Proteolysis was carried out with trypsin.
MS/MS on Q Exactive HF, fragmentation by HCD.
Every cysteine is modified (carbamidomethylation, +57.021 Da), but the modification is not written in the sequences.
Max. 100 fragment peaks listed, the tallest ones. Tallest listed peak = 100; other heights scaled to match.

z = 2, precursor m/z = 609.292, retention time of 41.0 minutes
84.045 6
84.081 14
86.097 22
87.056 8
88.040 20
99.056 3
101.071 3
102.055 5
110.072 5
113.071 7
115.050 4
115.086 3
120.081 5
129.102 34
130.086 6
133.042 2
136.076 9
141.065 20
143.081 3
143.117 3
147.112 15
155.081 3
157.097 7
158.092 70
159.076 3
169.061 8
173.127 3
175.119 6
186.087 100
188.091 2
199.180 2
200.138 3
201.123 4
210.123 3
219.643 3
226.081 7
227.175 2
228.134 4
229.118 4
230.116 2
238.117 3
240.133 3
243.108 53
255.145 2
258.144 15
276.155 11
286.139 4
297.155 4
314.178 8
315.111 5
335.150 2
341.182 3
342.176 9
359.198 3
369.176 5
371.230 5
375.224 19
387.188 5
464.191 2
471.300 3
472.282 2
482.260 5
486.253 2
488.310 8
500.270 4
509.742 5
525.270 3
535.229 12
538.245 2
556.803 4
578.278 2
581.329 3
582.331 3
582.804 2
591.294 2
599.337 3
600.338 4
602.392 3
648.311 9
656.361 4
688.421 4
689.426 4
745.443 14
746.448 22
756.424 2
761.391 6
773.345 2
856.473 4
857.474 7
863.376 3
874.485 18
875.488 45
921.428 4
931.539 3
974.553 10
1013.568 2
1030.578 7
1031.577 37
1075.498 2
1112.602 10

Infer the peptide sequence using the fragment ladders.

The neutral mass is 1216.569 Da for the 2+ precursor at m/z 609.292.

Here is the y series, read from the C-terminus and starting from water plus a proton (19.018):
y1 175.119: +156.101 = R
y2 335.150: +160.031 = C(+57.02)
y3 464.191: +129.041 = E
y4 535.229: +71.038 = A
y5 648.311: +113.082 = L/I
y6 761.391: +113.080 = L/I
y7 921.428: +160.037 = C(+57.02)
y9 1075.498: +154.070 = a gap that could be G + P
Beyond the last y ion, up to the whole peptide (MH+): 142.08 = maybe A + A

b ladder (N-terminus first), start = proton (1.007):
b2 143.081: +142.074 = maybe A + A
b4 297.155: +154.074 = a gap that could be G + P

Reading, N- to C-terminus: [142.074 Da][154.074 Da]CLLAECR (unresolved stretches are given as masses). Mass does not tell L from I, so L stands for either.

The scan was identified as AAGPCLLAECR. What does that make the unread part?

142.074 = AA (calculated 142.074)
154.074 = GP (calculated 154.074)
Calculated mass 1216.569 Da; observed 1216.569 Da.

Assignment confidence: confident, 99%
Peak assignments:
| m/z | ion |
|---|---|
| 84.045 | immonium E-H2O |
| 86.097 | immonium L/I |
| 102.055 | immonium E |
| 115.086 | a2 |
| 133.042 | immonium C(cam) |
| 143.081 | b2 |
| 158.092 | y1-NH3 |
| 175.119 | y1 |
| 297.155 | b4 |
| 335.150 | y2 |
| 464.191 | y3 |
| 509.742 | y8 2+ |
| 535.229 | y4 |
| 648.311 | y5 |
| 761.391 | y6 |
| 921.428 | y7 |
| 1075.498 | y9 |
Further peaks fit a co-eluting peptide: NAGVEGSLIVEK, charge 2, m/z 608.33; its peaks: y1 147.112, b2 186.087, b3 243.108, y2 276.155, b4 342.176, y3 375.224, y4 488.310, y6 688.421, y7 745.443, y8 874.485, y10 1030.578